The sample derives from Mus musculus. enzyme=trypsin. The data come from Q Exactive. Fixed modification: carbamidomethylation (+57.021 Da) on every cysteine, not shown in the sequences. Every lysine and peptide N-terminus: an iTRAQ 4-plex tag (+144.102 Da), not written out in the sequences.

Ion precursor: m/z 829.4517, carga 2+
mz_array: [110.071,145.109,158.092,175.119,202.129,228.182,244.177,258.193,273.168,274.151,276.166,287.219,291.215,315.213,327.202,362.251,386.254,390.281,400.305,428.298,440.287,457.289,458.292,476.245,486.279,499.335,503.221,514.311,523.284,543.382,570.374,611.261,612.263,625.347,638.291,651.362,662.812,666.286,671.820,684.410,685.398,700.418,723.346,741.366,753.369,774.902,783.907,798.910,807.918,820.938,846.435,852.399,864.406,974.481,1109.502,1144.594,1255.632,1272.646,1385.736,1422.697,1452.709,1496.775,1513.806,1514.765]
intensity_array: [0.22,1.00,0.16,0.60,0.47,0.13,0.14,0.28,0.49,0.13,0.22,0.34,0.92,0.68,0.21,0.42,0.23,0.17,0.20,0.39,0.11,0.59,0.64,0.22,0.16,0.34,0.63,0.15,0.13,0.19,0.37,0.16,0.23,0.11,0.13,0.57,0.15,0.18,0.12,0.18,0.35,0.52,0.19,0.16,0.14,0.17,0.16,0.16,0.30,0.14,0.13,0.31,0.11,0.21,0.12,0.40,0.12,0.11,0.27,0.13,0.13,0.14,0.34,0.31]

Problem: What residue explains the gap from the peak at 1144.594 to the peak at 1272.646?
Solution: The gap is 128.052, which matches glutamine (Q), residue mass 128.059.

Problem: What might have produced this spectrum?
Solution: QLQGIQIQEAETR (0.99)

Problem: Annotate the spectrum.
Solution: 145.109 [whole tag] | 158.092 [y1-NH3] | 175.119 [y1] | 273.168 [b1] | 276.166 [y2] | 386.254 [b2] | 476.245 [y4] | 514.311 [b3] | 684.410 [b5] | 820.938 [parent-NH3++] | 846.435 [y7] | 974.481 [y8] | 1144.594 [y10] | 1255.632 [y11-NH3] | 1272.646 [y11] | 1385.736 [y12]

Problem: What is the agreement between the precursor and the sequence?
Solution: Theoretical m/z = 829.4531, thus error = -1.7 ppm.

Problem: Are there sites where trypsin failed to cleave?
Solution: No missed cleavages.

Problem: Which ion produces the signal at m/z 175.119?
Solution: m/z 175.119 represents y1, namely the last residue (R), charge 1+.

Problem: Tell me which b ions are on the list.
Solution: b1, b2, b3 and b5.